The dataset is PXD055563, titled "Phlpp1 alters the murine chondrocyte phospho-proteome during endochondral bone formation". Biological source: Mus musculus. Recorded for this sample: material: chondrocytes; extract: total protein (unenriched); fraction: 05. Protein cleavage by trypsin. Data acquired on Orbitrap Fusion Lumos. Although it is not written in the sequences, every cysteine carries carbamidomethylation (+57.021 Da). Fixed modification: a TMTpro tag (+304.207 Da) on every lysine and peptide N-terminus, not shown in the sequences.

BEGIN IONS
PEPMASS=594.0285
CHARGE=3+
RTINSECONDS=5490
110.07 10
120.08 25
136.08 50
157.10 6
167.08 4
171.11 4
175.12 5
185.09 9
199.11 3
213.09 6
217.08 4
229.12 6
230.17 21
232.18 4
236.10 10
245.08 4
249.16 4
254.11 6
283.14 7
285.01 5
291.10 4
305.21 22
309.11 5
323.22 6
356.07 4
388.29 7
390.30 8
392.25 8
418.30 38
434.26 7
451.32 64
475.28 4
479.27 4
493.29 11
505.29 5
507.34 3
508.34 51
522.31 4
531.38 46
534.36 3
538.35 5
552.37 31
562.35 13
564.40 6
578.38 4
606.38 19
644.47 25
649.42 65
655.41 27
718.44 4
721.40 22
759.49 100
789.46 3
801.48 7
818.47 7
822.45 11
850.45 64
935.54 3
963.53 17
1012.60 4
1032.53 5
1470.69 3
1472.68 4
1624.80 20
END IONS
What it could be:
* LLLDPSSTPTK (0.99)
PTMs: only the fixed ones | Monoisotopic mass: 1779.0639 Da | Precursor error: -0.1 ppm | Share of listed intensity explained: 42% | Bond coverage: 7 of 10 | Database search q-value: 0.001 | Protein: Ragulator complex protein LAMTOR1 (Lamtor1, Q9CQ22) | Neutral mass: 1779.064 Da | Order not shown by the fragments: P5-T8
Assignments:
- 451.32: y1
- 552.37: y2
- 649.42: y3
- 418.30: b1
- 531.38: b2
- 644.47: b3
- 759.49: b4
- 534.36: y2-H2O
- 1012.60: b7-H2O
- 390.30: a1
- 305.21: cleaved tag